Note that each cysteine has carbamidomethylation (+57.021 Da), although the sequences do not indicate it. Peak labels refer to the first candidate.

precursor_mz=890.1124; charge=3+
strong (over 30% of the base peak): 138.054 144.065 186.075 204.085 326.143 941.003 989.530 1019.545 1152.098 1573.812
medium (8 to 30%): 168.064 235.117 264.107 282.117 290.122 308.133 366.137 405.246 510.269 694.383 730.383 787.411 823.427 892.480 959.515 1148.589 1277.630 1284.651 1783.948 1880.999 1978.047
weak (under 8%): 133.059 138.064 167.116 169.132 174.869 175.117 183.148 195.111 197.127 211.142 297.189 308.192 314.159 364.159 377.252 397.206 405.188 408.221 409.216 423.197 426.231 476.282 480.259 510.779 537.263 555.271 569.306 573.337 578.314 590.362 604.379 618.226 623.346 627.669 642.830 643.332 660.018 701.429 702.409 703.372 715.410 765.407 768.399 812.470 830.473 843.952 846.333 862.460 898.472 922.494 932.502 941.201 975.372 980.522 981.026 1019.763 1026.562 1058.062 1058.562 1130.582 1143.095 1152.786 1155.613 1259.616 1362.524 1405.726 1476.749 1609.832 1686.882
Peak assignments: 175.117 y1 +R | 409.216 y3 +FS | 510.269 y4 +T | 623.346 y5 +L | 694.383 y6 +A | 823.427 y7 +E | 922.494 y8 +V | 1019.545 y9 +P | 1148.589 y10 +E | 1277.630 y11 +E | 1405.726 y12 +K | 703.372 y12(2+) | 1476.749 y13 +A | 1573.812 y14 +P | 787.411 y14(2+) | 1686.882 y15 +L | 843.952 y15(2+) | 1783.948 y16 +P | 892.480 y16(2+) | 1880.999 y17 +P | 941.003 y17(2+) | 1978.047 y18 +P | 989.530 y18(2+) | 660.018 y18(3+) | 1058.062 y19(2+) +H | 326.143 b3 +STH | 423.197 b4 +P | 730.383 b7 +PPL | 898.472 b9 +PA | 1026.562 b10 +K | 1155.613 b11 +E | 578.314 b11(2+) | 1284.651 b12 +E | 642.830 b12(2+) | 1130.582 y10-18 | 1259.616 y11-18 | 980.522 y18-18(2+) | 981.026 y18-17(2+) | 308.133 b3-18 | 405.188 b4-18 | 569.306 b11-18(2+) | 138.054 oxonium HexNAc fragment | 144.065 oxonium HexNAc fragment | 168.064 oxonium HexNAc-2H2O | 186.075 oxonium HexNAc-H2O | 204.085 oxonium HexNAc | 366.137 oxonium HexHexNAc | 768.399 Y0(3+) | 1152.098 Y0(2+) | 167.116 PP-28 internal | 169.132 PV-28 internal | 183.148 PL-28 internal | 195.111 PP internal | 197.127 PV internal | 211.142 PL internal | 235.117 HP internal | 297.189 PAK internal | 397.206 PVEA internal | 405.246 PPPL internal | 426.231 PAKE internal | 476.282 PPLPA internal | 555.271 PAKEE internal | 573.337 PPPLPA internal | 604.379 PPLPAK internal | 643.332 b12(2+) isotope | 1058.562 y19(2+) isotope
Leading candidate: STHPPPLPAKEEPVEALTFSR with O-linked sugar of composition HexNAc1Hex1 (+365.132 Da); the site is not settled
Estimated confidence: 0.90

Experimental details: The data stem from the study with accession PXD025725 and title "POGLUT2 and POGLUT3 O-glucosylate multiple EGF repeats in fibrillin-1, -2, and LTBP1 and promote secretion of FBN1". The sample was sourced from Homo sapiens. Conditions of this sample: strain: HEK293T; material: recombinant protein purified from conditioned medium; genotype: wild type; protein: LTBP1. Proteolysis was carried out with trypsin. Spectra were recorded on Q Exactive using HCD fragmentation.